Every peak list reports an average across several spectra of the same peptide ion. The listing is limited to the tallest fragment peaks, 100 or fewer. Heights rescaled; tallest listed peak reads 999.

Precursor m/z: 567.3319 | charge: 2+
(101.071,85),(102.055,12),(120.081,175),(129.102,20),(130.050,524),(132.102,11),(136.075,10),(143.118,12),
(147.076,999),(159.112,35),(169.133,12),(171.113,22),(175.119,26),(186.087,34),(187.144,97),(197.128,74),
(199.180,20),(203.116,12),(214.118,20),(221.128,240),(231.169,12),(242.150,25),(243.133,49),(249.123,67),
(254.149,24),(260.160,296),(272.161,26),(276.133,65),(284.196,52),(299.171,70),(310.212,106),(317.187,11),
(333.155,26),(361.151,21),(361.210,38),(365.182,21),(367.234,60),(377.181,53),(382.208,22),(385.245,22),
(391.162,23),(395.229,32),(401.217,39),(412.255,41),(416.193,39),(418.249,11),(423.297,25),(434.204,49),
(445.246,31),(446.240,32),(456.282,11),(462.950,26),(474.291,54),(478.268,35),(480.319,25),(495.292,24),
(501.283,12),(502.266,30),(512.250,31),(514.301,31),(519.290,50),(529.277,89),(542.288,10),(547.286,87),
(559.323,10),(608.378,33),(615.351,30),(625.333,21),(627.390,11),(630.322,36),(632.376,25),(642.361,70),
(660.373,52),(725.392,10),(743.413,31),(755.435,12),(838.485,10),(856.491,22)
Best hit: TFQGLILTLQ, 99%
PTMs: none; Elemental formula: C53H88N12O15; Intensity explained: 73%; Protein match: Glycine--tRNA ligase alpha subunit (glyQ, P00960); Residues the ladder does not order: T1-F2
Peak labels:
101.071,Imm-Q
120.081,Imm-F
130.050,y1-NH3
143.118,internal GL-CO
147.076,y1
171.113,internal GL
186.087,internal QG
221.128,a2
242.150,y2-H2O
243.133,y2-NH3
249.123,b2
260.160,y2
276.133,internal FQ
284.196,internal GLI
299.171,internal QGL
333.155,internal FQG
361.210,y3
377.181,b3
412.255,internal QGLI
416.193,b4-H2O
434.204,b4
446.240,internal FQGL
456.282,y4-H2O
474.291,y4
519.290,a5
529.277,b5-H2O
547.286,b5
632.376,a6
642.361,b6-H2O
660.373,b6
856.491,b8-H2O

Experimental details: Sample species: Escherichia coli. Ions fragmented via HCD.